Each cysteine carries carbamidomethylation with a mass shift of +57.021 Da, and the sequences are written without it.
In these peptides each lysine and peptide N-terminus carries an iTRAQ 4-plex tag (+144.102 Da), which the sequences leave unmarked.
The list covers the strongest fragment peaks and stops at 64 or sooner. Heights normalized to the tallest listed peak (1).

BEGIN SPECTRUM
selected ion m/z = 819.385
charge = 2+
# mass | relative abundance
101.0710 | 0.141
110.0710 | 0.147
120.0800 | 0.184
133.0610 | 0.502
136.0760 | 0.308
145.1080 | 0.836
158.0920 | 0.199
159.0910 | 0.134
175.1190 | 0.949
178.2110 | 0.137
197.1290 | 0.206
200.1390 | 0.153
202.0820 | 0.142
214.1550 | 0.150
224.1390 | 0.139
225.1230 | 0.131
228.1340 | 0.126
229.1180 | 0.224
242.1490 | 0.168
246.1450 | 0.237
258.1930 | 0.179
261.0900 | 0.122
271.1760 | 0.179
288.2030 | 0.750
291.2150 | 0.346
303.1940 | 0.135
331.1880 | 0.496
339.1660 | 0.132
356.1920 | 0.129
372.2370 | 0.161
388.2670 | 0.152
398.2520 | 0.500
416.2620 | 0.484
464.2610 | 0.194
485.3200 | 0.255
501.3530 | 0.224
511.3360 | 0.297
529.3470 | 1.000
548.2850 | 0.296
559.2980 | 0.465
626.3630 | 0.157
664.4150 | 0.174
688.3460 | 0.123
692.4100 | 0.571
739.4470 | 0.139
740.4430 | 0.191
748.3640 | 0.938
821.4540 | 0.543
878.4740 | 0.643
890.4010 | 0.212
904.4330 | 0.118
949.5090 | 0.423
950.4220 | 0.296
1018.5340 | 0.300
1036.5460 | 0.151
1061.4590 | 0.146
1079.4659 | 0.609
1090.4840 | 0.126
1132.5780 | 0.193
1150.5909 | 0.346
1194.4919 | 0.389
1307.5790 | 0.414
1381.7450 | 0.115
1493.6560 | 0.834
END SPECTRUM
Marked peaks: [(175.12, "y1 +R"), (288.20, "y2 +L"), (548.29, "y4 +ME"), (748.36, "y6 +AE"), (950.42, "y8 +SD"), (1079.47, "y9 +E"), (1194.49, "y10 +D"), (1307.58, "y11 +L"), (331.19, "b1 +W"), (559.30, "b3 +LD"), (688.35, "b4 +E"), (890.40, "b6 +SD"), (1090.48, "b8 +AE"), (158.09, "y1-NH3"), (271.18, "y2-NH3"), (1061.46, "y9-H2O"), (303.19, "a1"), (159.09, "immonium W"), (145.11, "intact tag")]
Sequences that fit:
#1 WLDESDAEMELR | 0.99
PTMs: only the fixed ones
Molecular formula: C67[13C]3H108N17[15N]O25S
Calculated monoisotopic mass: 1636.7525 Da
Share of listed intensity explained: 39%
Bonds covered: 8 of 11
Protein: Very-long-chain (3R)-3-hydroxyacyl-CoA dehydratase 3 (Hacd3, Q8K2C9)
Species: Mus musculus
Order not shown by the fragments: S5-D6, A7-E8, M9-E10

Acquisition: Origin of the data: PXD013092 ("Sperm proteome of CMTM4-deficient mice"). Derived from Mus musculus. Sample conditions: material: sperm; itraq mix: Cmtm4 knockout and wild type. The proteins underwent trypsin digestion. Recorded on Q Exactive.